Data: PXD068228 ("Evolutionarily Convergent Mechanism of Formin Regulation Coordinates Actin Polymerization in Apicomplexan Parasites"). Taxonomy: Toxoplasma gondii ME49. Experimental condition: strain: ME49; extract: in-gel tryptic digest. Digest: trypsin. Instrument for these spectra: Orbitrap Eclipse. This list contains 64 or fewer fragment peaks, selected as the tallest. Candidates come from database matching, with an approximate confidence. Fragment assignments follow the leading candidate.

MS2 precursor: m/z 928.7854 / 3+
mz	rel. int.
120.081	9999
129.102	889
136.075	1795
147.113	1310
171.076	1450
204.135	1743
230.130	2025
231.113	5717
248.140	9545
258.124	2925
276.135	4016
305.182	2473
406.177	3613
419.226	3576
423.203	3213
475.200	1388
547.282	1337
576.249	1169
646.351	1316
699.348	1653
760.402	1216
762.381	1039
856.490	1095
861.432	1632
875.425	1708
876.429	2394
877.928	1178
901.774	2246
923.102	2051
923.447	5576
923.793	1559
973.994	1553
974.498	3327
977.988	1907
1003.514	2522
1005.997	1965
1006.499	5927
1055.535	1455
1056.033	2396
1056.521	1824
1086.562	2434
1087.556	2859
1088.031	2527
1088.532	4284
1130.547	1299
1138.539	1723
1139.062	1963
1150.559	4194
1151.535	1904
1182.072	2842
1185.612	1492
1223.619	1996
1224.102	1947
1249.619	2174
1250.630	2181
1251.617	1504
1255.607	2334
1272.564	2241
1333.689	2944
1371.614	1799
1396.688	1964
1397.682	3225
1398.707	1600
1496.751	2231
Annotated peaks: 147.113 (y1 +K); 204.135 (y2 +G); 305.182 (y3 +T); 419.226 (y4 +N); 547.282 (y5 +Q); 646.351 (y6 +V); 760.402 (y7 +N); 875.425 (y8 +D); 1003.514 (y9 +K); 1150.559 (y10 +M(ox)); 1249.619 (y11 +V); 1396.688 (y12 +F); 1005.997 (y18^2+); 276.135 (b2 +QF); 423.203 (b3 +F); 129.102 (y1-18); 1086.562 (y10-64); 973.994 (y18-64^2+); 258.124 (b2-18); 406.177 (b3-17); 1371.614 (b12-17); 248.140 (a2); 923.102 (p-17^3+); 120.081 (imm(F)); 136.075 (imm(Y)); 974.498 (y18-64^2+ M+1); 1087.556 (y10-64 M+1); 1250.630 (y11 M+1); 1397.682 (y12 M+1)
Interpretation: QFFSTYGTVEEVFVM(ox)KDNVQNTGK
Assignment confidence: 90%
Elemental formula: C124H186N30O41S | Precursor mass error: +8.3 ppm | Intensity explained: 51% | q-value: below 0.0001 | Taxon: Toxoplasma gondii | Order not fixed by the main ion series: Q1-F2, S4-Y6, G7-V12